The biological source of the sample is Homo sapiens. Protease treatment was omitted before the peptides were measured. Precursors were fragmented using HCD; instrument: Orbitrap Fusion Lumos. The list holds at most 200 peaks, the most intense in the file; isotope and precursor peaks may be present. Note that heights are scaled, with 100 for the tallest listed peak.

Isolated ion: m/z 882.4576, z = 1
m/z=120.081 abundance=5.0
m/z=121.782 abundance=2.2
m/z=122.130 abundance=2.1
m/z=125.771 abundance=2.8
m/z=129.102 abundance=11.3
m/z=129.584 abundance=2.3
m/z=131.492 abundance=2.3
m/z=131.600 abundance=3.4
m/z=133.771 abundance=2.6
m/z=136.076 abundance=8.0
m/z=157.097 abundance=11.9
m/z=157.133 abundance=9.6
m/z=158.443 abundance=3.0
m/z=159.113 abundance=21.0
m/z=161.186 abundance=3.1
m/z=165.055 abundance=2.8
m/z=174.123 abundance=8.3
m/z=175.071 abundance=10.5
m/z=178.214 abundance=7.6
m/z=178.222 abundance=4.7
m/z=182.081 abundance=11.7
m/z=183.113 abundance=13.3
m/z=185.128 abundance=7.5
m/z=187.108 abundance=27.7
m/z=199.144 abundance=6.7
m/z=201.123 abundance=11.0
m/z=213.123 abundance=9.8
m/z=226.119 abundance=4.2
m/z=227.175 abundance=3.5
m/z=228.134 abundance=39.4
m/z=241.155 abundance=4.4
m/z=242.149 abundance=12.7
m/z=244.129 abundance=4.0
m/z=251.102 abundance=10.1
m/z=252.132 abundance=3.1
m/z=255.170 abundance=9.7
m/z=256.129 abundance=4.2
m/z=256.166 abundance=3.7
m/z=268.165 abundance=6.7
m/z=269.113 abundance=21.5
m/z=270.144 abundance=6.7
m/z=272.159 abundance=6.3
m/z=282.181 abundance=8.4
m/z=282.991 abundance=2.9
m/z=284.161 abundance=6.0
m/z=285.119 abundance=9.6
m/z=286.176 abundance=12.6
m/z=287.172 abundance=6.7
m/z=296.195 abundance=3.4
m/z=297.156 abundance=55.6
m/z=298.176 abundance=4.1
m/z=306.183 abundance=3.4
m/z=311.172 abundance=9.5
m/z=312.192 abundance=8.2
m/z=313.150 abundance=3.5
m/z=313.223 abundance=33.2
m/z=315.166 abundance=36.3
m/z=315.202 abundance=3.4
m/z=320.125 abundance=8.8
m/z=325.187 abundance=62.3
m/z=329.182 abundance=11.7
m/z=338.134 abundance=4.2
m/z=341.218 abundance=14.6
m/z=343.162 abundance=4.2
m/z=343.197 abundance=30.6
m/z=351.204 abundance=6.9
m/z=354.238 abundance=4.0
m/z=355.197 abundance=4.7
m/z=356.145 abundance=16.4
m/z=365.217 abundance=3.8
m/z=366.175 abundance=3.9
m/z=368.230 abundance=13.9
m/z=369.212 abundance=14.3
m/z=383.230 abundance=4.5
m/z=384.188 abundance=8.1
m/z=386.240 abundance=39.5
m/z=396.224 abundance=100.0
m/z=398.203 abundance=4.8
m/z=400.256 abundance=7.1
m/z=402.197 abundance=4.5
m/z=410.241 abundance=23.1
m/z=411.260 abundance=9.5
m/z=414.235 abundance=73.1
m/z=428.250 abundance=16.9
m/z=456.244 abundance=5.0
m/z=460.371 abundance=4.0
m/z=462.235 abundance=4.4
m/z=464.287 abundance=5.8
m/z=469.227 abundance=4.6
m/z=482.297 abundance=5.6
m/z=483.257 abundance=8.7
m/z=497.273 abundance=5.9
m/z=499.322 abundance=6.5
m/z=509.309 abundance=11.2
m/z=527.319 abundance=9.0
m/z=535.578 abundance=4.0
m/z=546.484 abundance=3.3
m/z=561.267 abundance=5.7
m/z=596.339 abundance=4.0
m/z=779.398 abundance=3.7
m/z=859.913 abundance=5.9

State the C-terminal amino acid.
That is tyrosine (Y).

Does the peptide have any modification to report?
None to report.

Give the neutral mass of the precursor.
Taking the proton mass 1.00728 off the m/z and then multiplying by 1 gives 881.450 Da.

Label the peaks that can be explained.
m/z 136.076: imm(Y)
m/z 159.113: a(2)
m/z 182.081: y(1)
m/z 187.108: b(2)
m/z 228.134: internal-VGA
m/z 242.149: internal-GAI
m/z 251.102: y(2)-H2O
m/z 256.166: internal-VVG
m/z 269.113: y(2)
m/z 272.159: internal-AIS
m/z 286.176: b(3)
m/z 315.202: a(4)
m/z 325.187: b(4)-H2O
m/z 329.182: internal-GAIS
m/z 338.134: y(3)-H2O
m/z 341.218: internal-VGAI
m/z 343.197: b(4)
m/z 356.145: y(3)
m/z 386.240: a(5)
m/z 396.224: b(5)-H2O
m/z 414.235: b(5)
m/z 469.227: y(4)
m/z 499.322: a(6)
m/z 509.309: b(6)-H2O
m/z 527.319: b(6)
m/z 596.339: b(7)-H2O

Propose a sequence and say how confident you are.
SVVGAISSY, probability 99%

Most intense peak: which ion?
The peak at m/z 396.224 belongs to b(5)-H2O, i.e. the first 5 residues (SVVGA), charge 1+ after loss of water.

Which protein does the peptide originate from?
Xylulose kinase (XYLB, O75191), residues 253 to 261.

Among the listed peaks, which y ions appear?
y1, y2, y3 and y4.